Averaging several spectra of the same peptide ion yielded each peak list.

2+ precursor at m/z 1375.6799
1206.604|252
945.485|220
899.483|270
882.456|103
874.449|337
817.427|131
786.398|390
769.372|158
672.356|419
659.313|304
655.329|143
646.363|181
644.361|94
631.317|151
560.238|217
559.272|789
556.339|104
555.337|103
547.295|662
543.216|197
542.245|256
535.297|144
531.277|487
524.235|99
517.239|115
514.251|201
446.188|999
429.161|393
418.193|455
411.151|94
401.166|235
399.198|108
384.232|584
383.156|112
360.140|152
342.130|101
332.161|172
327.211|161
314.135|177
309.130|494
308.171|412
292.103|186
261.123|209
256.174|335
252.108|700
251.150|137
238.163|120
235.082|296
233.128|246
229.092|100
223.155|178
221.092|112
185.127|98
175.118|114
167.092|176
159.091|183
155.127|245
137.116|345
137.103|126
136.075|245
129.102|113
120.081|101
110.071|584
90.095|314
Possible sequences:
- NHGHIINIGSTAGSWPYAGGNVYGATK[Label:13C(6)15N(2)]	0.99
Molecular formula: C116[13C]6H180N34[15N]2O37
Bonds covered: 16 of 26
Source protein: NADP-dependent 3-hydroxy acid dehydrogenase YdfG (ydfG, P39831)
Residues whose order the peaks leave open: N1-H2, G9-Y17, G20-N21
Ion assignments: 155.127 -> y1, 256.174 -> y2, 327.211 -> y3, 384.232 -> y4, 547.295 -> y5, 646.363 -> y6, 817.427 -> y8, 874.449 -> y9, 945.485 -> y10, 252.108 -> b2, 309.130 -> b3, 446.188 -> b4, 559.272 -> b5, 672.356 -> b6, 786.398 -> b7, 899.483 -> b8, 137.116 -> y1-H2O, 238.163 -> y2-H2O, 235.082 -> b2-NH3, 292.103 -> b3-NH3, 429.161 -> b4-NH3, 542.245 -> b5-NH3, 655.329 -> b6-NH3, 769.372 -> b7-NH3, 882.456 -> b8-NH3, 418.193 -> a4, 531.277 -> a5, 644.361 -> a6, 221.092 -> YG internal, 223.155 -> HI-CO internal, 229.092 -> GGN internal, 233.128 -> PY-CO internal, 251.150 -> HI internal, 261.123 -> PY internal, 308.171 -> GHI internal, 332.161 -> PYA internal, 560.238 -> PYAGGN internal, 110.071 -> immonium H, 136.075 -> immonium Y, 159.091 -> immonium W

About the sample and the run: The biological source of the sample is Escherichia coli. Fragmentation | HCD.